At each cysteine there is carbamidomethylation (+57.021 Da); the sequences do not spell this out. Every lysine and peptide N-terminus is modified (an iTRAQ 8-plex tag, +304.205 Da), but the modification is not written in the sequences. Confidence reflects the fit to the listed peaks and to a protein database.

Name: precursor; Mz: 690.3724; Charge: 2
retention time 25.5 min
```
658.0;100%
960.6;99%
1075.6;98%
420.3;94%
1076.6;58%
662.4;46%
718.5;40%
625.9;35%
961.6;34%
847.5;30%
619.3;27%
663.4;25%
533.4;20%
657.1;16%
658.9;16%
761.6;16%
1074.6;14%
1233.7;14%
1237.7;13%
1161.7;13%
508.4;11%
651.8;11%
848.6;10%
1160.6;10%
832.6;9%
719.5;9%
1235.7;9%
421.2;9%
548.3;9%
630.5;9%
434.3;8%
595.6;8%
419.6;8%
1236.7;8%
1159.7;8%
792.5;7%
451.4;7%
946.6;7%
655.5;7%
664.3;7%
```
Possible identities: {"DLEVANSTAR": "firm"}
Molecular formula: C50[13C]7H98N17[15N]O21; Calculated mass: 1378.7359 Da; Precursor mass error: -4.1 ppm; Intensity explained: 50%; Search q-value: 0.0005; Measured neutral mass: 1378.730 Da
Identified fragments: 434.3 = y4, 548.3 = y5, 619.3 = y6, 718.5 = y7, 847.5 = y8, 960.6 = y9, 420.3 = b1, 533.4 = b2, 662.4 = b3, 761.6 = b4, 832.6 = b5, 946.6 = b6, 421.2 = b1 13C, 663.4 = b3 13C, 719.5 = y7 13C, 848.6 = y8 13C, 961.6 = y9 13C

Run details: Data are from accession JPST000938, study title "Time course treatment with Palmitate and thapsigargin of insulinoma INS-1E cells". Source species: Rattus rattus. Experimental condition: material: INS-1E insulinoma cells; strain: INS-1E. The peptides result from digestion with trypsin. Measured on LTQ Orbitrap Velos (CID). Expect fragment mass errors of up to 0.5 m/z.